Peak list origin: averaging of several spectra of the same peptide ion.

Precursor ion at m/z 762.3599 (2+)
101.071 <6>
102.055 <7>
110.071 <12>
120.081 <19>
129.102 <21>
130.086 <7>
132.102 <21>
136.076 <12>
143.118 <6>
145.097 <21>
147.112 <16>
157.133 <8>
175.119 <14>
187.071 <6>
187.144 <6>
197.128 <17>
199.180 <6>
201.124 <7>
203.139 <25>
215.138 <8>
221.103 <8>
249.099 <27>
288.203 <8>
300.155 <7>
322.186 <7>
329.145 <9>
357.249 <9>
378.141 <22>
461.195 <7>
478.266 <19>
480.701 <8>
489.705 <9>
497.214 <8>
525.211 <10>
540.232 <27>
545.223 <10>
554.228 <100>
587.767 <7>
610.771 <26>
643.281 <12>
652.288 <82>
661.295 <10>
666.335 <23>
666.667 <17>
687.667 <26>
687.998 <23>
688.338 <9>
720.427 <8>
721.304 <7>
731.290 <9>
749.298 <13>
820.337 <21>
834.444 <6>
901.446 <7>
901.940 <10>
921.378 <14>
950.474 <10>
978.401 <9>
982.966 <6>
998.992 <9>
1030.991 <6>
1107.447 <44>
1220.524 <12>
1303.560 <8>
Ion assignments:
554.228  b10^2+
652.288  b12-18^2+
1107.447  b10
249.099  b2
610.771  b11^2+
203.139  y2
378.141  b3
132.102  y1
820.337  b7
120.081  immonium F
197.128  int LT-18
921.378  b8
749.298  b6
1220.524  b11
110.071  immonium H
661.295  b12^2+
525.211  b4
545.223  b10-18^2+
489.705  b9^2+
978.401  b9
731.290  b6-18
215.138  int LT
1303.560  b12-18
480.701  b9-18^2+
221.103  a2
497.214  a4
721.304  a6
102.055  immonium E
300.155  int GEL
461.195  b8^2+
187.071  int GE
187.144  int LT-28
Rank 1: Q[-17.0265]HEFSHATGELTAL, 0.99
Formula: C67H98N18O23 | Intensity explained: 61% | Bonds covered: 11 of 13

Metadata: The sample derives from Escherichia coli. Fragment ions were generated by HCD.